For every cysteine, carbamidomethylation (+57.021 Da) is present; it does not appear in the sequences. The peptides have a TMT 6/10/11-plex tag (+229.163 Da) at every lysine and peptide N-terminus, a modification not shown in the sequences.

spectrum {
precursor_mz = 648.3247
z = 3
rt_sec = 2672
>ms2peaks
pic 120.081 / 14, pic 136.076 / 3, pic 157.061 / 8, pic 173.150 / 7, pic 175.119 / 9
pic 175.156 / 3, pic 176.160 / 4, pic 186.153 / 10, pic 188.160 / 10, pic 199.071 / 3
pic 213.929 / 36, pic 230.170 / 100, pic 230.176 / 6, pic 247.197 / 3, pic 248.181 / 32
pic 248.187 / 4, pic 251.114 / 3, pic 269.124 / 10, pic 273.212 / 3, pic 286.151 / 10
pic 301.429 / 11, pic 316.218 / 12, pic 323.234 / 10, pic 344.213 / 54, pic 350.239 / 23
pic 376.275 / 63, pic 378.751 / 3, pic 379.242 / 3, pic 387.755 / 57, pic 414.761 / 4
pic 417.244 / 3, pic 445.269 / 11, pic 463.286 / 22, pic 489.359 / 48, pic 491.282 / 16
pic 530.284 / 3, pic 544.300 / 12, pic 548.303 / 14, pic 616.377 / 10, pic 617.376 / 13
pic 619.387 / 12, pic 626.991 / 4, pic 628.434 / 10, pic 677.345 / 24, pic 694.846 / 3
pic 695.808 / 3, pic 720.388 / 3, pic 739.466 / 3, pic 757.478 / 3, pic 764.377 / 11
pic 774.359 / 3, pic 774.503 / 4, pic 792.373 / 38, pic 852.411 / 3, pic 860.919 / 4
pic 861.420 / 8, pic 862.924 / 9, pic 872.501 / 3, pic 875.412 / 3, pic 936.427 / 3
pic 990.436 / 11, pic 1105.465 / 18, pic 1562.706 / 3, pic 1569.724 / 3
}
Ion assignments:
376.28: y1
489.36: y2
323.23: y3(2+)
774.50: y4
387.76: y4(2+)
445.27: y5(2+)
344.21: b1
491.28: b2
548.30: b3
677.35: b4
792.37: b5
628.43: y3-NH3
757.48: y4-NH3
378.75: y4-H2O(2+)
379.24: y4-NH3(2+)
872.50: y5-NH3
774.36: b5-H2O
875.41: b6-CH4SO
990.44: b7-CH4SO
1105.47: b8-CH4SO
316.22: a1
463.29: a2
764.38: a5
626.99: precursor-CH4SO(3+)
286.15: internal-ER
120.08: immonium F
230.17: intact tag
Putative peptide: NFGEDM(+15.99)DDERLK (confidence 0.99)
Modified residues: oxidation on M6
Molecular formula: C76[13C]8H133N19[15N]2O29S
Precursor error: +0.8 ppm
Explained intensity: 66%
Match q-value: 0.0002
Source protein: Polyadenylate-binding protein 1 (Pabpc1, P29341)
Position in protein: 197-208
Species: Mus musculus
Measured neutral mass: 1941.952 Da

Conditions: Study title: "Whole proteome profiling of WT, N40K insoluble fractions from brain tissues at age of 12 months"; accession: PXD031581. Sampled organism(s): Mus musculus. Sample details: run type: fraction series; material: hippocampus; time: 12 months of age; extract: RIPA-insoluble fraction (8 M urea, 2% SDS); tmt mix: wild type and N40K transgenic; fraction: 28. Protein digestion was performed with trypsin. Acquisition: HCD on Q Exactive HF.